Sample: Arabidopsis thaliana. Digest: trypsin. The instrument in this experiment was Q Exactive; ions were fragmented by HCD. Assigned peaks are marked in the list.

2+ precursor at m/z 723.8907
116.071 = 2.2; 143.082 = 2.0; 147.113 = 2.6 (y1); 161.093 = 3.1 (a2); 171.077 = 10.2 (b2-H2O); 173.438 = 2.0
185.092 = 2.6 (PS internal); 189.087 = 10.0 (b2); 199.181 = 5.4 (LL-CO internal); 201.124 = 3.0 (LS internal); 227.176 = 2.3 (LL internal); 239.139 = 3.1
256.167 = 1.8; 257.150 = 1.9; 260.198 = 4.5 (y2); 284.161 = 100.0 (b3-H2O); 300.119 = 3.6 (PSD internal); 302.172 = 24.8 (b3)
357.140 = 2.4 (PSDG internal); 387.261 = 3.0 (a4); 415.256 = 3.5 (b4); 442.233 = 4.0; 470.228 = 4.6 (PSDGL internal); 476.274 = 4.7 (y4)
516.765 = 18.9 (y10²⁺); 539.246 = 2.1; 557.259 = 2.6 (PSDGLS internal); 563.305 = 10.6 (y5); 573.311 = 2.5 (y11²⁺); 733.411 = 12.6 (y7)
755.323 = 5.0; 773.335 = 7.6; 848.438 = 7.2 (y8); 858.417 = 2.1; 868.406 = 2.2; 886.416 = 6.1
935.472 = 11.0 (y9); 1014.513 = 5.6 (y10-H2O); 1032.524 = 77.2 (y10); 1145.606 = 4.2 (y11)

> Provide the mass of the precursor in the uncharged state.
By the relation M = (m/z − 1.00728) × 2, M is 1445.767 Da.

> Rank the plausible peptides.
STLLPSDGLSSELK [99%]

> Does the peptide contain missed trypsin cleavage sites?
No, none.